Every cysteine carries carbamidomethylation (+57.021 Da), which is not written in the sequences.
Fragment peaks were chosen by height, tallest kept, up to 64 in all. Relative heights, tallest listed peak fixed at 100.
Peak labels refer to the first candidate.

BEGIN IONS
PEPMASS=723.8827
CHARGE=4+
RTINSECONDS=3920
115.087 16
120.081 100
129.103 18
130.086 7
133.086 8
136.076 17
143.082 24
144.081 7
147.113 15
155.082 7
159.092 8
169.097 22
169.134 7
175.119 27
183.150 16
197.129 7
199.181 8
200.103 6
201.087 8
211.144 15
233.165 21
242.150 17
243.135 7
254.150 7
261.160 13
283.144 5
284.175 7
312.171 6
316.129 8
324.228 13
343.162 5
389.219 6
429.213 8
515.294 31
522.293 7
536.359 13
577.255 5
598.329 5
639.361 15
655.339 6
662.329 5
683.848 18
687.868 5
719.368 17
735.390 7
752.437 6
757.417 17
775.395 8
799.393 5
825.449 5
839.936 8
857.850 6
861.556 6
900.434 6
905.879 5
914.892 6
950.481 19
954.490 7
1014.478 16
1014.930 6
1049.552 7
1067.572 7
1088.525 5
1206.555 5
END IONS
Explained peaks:
mz,ion
175.119,y1
515.294,y4
662.329,y5
799.393,y6
900.434,y7
1014.478,y8
655.339,y11++
683.848,y12++
719.368,y13++
839.936,y15++
825.449,b7
954.490,b8
1067.572,b9
598.329,y5-CH4SO
735.390,y6-CH4SO
950.481,y8-CH4SO
169.097,b2-H2O
1049.552,b9-H2O
155.082,internal GP
169.134,internal PV-CO
183.150,internal PL-CO
197.129,internal PV
200.103,internal QA
211.144,internal PL
233.165,internal LF-CO
242.150,internal LQ
243.135,internal EL
254.150,internal GPV
261.160,internal LF
316.129,internal WE
324.228,internal PLL
389.219,internal FLQ
429.213,internal LWE
752.437,internal PLLWEL
120.081,immonium F
159.092,immonium W
Suggested sequence: VSEPLLWELFLQAGPVVNTHM[+15.9949]PKDR, near certain
Modifications: oxidation on M21
Chemical formula: C132H206N34O37S
Backbone bonds with an ion: 13 of 24
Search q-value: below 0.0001
Precursor neutral mass: 2891.502 Da

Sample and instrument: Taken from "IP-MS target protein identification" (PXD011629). Experimental condition: material: SDS-PAGE gel band of immunoprecipitate; treatment: immunoprecipitation with monoclonal antibody; extract: antibody pull-down, in-gel digest. Protease used: trypsin. Fragmentation used: HCD.